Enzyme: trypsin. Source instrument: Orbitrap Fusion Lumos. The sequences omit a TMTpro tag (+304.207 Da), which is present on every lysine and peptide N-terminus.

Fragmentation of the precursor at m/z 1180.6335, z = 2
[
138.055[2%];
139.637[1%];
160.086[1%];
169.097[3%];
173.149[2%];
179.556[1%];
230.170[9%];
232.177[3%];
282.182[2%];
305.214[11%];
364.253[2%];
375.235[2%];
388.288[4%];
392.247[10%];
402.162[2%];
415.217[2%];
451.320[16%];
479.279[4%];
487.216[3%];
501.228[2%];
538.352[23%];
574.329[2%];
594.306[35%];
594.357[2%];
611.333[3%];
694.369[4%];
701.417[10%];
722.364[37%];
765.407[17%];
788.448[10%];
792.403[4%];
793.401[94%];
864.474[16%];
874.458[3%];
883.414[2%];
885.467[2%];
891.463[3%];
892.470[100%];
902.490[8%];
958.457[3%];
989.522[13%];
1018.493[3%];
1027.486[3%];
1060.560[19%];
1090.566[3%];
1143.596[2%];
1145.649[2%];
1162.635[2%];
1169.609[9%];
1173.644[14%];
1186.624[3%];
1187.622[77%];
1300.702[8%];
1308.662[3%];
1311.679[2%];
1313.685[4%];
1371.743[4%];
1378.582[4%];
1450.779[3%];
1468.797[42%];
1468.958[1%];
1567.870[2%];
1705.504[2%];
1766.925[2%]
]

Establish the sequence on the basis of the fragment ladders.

Precursor neutral mass is 2359.252 Da (m/z 1180.6335, charge state 2+).

y ladder, read from the C-terminal end, beginning with water plus a proton (19.018):
y1 451.320: +432.302 = K(+304.21)
y2 538.352: +87.032 = S
y3 701.417: +163.065 = Y
y4 788.448: +87.031 = S
y5 902.490: +114.042 = N
y7 1090.566: +188.076 = maybe G + M, or S + T; order not shown
y8 1187.622: +97.056 = P
y9 1300.702: +113.080 = L/I
y11 1468.797: +168.095 = maybe A + P; order not shown
y12 1567.870: +99.073 = V
MH+ - last y ion: 792.39 = an open gap

With a proton (1.007) as the starting point, the b ladder from the N-terminus reads:
b1 392.247: +391.240 = S with the terminal +304.21
b2 479.279: +87.032 = S
b3 594.306: +115.027 = D
b4 722.364: +128.058 = Q
b5 793.401: +71.037 = A
b6 892.470: +99.069 = V
b7 989.522: +97.052 = P
b8 1060.560: +71.038 = A
b9 1173.644: +113.084 = L/I
b11 1371.743: +198.099 = maybe P + T; order not shown

Between the cleavages of b 1371.743 and y 1090.566, by the precursor mass: 101.04 = T
Between the cleavages of b 1371.743 and y 902.490, by the precursor mass: 87.03 = S

The matched peptide reads SSDQAVPAIPTSNSYSK and has a calculated mass of 2359.252 Da. Caveat: nothing in these steps tells L from I.

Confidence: 0.99
Peak annotations: 169.097 (int PA), 282.182 (int PAI), 305.214 (cleaved tag), 364.253 (a(1)), 392.247 (b(1)), 402.162 (int SDQA), 451.320 (y(1)), 479.279 (b(2)), 487.216 (int PTSNS), 538.352 (y(2)), 594.306 (b(3)), 694.369 (a(4)), 701.417 (y(3)), 722.364 (b(4)), 765.407 (a(5)), 788.448 (y(4)), 793.401 (b(5)), 864.474 (a(6)), 874.458 (b(6)-H2O), 885.467 (y(5)-NH3), 892.470 (b(6)), 902.490 (y(5)), 989.522 (b(7)), 1060.560 (b(8)), 1090.566 (y(7)), 1145.649 (a(9)), 1169.609 (y(8)-H2O), 1173.644 (b(9)), 1187.622 (y(8)), 1300.702 (y(9)), 1371.743 (b(11)), 1450.779 (y(11)-H2O), 1468.797 (y(11)), 1567.870 (y(12))